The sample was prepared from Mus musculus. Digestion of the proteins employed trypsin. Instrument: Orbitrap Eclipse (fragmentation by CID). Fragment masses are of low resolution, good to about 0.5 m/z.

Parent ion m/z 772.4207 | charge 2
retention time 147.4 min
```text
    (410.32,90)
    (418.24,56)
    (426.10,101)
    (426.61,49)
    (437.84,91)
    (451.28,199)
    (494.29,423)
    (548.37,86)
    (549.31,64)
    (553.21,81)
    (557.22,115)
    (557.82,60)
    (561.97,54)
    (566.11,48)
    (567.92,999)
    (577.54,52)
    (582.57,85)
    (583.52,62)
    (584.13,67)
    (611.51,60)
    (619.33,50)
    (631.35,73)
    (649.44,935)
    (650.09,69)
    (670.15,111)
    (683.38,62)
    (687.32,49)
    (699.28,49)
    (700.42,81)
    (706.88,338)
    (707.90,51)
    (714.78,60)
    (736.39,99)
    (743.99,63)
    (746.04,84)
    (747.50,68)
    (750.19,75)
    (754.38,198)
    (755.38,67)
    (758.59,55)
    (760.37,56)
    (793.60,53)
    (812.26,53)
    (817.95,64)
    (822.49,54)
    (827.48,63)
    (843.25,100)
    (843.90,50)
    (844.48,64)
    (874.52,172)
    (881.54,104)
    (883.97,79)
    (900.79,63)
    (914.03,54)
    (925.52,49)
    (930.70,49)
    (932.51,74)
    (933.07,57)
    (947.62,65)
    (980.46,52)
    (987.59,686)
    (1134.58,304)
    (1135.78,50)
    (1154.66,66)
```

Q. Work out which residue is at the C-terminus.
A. L/I = leucine or isoleucine.

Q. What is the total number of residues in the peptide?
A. Residues: 10.

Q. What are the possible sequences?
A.
1. [+304.2071]-INVNEIFYDL (confident, 99%)

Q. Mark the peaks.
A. 410.32 is y3, 557.22 is y4, 418.24 is b1, 631.35 is b3, 874.52 is b5, 987.59 is b6, 1134.58 is b7, 1135.78 is b7 isotope

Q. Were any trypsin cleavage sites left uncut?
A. It has none.

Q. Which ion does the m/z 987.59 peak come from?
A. mz=987.59; ion=b6; description=the first 6 residues (INVNEI), charge 1+

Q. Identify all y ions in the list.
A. y3 and y4.

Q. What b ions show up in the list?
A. b1, b3, b5, b6 and b7.